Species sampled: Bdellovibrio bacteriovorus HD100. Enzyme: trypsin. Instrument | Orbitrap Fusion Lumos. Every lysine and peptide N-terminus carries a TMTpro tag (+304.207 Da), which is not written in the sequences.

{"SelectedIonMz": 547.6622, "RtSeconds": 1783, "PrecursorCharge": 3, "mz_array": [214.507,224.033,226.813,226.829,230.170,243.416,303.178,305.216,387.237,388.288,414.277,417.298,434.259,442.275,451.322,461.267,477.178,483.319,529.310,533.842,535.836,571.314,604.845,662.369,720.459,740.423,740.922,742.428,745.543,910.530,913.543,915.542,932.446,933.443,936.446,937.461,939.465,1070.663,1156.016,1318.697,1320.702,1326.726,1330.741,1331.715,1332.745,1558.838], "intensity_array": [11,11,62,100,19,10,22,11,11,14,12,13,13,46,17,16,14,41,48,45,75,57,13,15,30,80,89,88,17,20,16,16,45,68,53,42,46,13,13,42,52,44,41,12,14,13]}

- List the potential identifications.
  HEPPRPATK (prob. 95%)

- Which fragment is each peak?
  intact tag = 305.216; a1 = 414.277; b1 = 442.275; y1 = 451.322; b5 2+ = 461.267; y7 2+ = 535.836; b2 = 571.314; y4 = 720.459; y7 = 1070.663